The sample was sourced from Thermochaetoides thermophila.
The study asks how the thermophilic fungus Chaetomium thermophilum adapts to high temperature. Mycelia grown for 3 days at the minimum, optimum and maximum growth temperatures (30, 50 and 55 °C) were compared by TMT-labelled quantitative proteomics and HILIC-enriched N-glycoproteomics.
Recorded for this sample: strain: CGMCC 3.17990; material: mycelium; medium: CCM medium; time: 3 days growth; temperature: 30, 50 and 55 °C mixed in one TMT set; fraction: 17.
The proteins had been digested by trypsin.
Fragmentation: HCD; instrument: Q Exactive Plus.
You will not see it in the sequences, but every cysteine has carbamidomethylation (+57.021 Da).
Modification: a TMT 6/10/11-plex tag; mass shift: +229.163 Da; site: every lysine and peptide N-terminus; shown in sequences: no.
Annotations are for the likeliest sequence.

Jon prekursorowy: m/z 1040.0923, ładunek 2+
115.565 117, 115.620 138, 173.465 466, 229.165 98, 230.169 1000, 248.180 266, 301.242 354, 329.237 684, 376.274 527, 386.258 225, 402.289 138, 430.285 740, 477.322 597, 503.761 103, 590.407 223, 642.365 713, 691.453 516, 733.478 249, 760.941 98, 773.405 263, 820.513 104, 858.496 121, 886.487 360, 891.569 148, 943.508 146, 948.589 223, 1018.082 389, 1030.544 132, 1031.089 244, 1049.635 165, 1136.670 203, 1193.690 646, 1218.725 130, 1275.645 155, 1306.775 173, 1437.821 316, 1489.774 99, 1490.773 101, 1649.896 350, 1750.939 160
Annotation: 230.169 = whole tag; 430.285 = b2; 642.365 = b4; 329.237 = b1; 1193.690 = y10; 477.322 = y2; 376.274 = y1; 691.453 = y4; 886.487 = b6; 301.242 = a1; 1649.896 = y14; 1437.821 = y12; 773.405 = b5; 1031.089 = prec-H2O 2+; 948.589 = y7; 590.407 = y3; 1136.670 = y9; 1306.775 = y11; 1049.635 = y8; 1750.939 = y15; 1275.645 = b11; 891.569 = y6; 943.508 = b7; 402.289 = a2; 1030.544 = b8; 858.496 = a6; 1490.773 = b13 13C; 1489.774 = b13
Putative peptide: VTPDMLGSTGSITITK (almost certain, 99%)
Precursor mass error: +0.1 ppm
Bonds covered: 14 of 15
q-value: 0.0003